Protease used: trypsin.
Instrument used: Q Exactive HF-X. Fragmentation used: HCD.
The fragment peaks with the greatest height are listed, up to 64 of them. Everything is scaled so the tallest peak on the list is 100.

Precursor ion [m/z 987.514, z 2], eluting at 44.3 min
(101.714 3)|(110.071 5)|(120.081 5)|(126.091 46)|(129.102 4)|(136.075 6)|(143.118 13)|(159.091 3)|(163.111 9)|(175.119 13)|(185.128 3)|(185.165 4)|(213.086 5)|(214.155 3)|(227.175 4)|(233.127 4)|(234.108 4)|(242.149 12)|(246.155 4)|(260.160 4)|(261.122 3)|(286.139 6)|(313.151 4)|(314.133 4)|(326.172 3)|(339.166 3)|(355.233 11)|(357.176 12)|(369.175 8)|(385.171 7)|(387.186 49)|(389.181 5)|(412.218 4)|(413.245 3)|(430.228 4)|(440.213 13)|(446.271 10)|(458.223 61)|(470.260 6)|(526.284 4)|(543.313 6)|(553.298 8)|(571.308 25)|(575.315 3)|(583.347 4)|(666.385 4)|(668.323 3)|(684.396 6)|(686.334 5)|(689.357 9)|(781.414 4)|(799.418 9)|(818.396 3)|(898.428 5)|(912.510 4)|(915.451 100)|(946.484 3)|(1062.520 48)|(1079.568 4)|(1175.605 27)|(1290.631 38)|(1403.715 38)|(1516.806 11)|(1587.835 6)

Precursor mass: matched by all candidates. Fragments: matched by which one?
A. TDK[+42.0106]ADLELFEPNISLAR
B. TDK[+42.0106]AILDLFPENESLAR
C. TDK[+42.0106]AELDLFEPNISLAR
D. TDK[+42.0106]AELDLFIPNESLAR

(B)
Matched b and y ion counts: 8 for A, 19 for B, 7 for C and 9 for D.

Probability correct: 99%
Assignments: imm. F (120.081), imm. K(ac)-NH3 (126.091), imm. K(ac) (143.118), y1 (175.119), int. AI (185.128), int. K[+42.0106]A-CO (214.155), int. IL (227.175), int. K[+42.0106]A (242.149), y2 (246.155), int. DK[+42.0106] (286.139), int. K[+42.0106]AI (355.233), int. DK[+42.0106]A (357.176), b3-H2O (369.175), b3 (387.186), a4 (430.228), b4-H2O (440.213), y4 (446.271), b4 (458.223), int. DK[+42.0106]AI (470.260), a5 (543.313), b5-H2O (553.298), b5 (571.308), y5 (575.315), b6-H2O (666.385), b6 (684.396), y6 (689.357), b7-H2O (781.414), b7 (799.418), y7 (818.396), y8-NH3 (898.428), b8 (912.510), y8 (915.451), y9 (1062.520), y10 (1175.605), y11 (1290.631), y12 (1403.715), y13 (1516.806), y14 (1587.835)